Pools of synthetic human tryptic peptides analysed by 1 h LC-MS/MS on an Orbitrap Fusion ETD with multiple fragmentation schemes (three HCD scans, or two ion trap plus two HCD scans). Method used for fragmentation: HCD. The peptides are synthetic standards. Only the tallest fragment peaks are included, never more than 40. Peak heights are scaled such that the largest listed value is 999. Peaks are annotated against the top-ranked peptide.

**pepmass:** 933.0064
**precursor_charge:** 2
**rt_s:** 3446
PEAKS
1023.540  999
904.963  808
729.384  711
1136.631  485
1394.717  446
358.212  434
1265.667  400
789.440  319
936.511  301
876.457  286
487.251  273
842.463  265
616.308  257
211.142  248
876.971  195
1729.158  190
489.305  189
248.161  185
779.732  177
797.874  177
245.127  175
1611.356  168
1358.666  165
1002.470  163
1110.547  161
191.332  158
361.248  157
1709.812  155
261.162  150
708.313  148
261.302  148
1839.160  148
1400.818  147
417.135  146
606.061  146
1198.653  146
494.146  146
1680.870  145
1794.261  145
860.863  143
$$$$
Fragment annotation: 248.161 = y2, 361.248 = y3, 489.305 = y4, 789.440 = y8, 936.511 = y9, 1023.540 = y10, 1136.631 = y11, 1265.667 = y12, 1394.717 = y13, 876.457 = y16^2, 211.142 = b2, 358.212 = b3, 729.384 = b6, 842.463 = b7, 245.127 = PF internal, 261.162 = FL internal, 487.251 = PFLE internal
Candidate sequences:
1) LPFLEEISFGGSVQLTK, probability 99%
Mods: none
Formula: C87H137N19O26
Calculated mass: 1863.9982 Da
Precursor error: +0.0 ppm
Share of listed intensity explained: 58%
Bond coverage: 12 of 16
Precursor neutral mass: 1863.998 Da
Residues whose order the peaks leave open: G10-V13, T16-K17